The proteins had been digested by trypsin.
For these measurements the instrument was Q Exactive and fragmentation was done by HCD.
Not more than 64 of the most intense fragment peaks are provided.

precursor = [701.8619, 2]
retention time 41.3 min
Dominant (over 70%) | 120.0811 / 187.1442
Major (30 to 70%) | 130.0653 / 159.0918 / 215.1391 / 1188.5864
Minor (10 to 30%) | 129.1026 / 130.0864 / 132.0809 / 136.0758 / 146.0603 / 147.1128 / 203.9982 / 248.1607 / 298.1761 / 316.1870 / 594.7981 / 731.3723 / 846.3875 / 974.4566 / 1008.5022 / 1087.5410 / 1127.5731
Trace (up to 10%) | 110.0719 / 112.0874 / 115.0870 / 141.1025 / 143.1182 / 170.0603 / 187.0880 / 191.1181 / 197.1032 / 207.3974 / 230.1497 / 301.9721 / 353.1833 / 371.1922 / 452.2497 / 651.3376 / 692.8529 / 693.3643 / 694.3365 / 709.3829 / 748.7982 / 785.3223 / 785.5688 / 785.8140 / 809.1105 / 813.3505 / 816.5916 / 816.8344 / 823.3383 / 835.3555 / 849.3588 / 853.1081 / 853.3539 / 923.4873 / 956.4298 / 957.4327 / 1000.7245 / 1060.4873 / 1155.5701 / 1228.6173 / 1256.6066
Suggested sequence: TLTIQDSGIGFTK + a sodium ion in place of a proton (+21.982 Da) (site open) (90%)
Observed mass: 1401.709 Da
Explained peaks: 120.0811 -> immonium F; 129.1026 -> y1-H2O; 130.0864 -> y1-NH3; 147.1128 -> y1; 187.1442 -> a2; 215.1391 -> b2; 230.1497 -> y2-H2O; 248.1607 -> y2; 298.1761 -> b3-H2O; 316.1870 -> b3; 452.2497 -> y4; 594.7981 -> y11++; 651.3376 -> y12++; 692.8529 -> prec-H2O++; 694.3365 -> b6; 709.3829 -> y7; 957.4327 -> y9-NH3; 974.4566 -> y9; 1008.5022 -> b10; 1087.5410 -> y10; 1127.5731 -> a11; 1155.5701 -> b11; 1188.5864 -> y11; 1228.6173 -> a12; 1256.6066 -> b12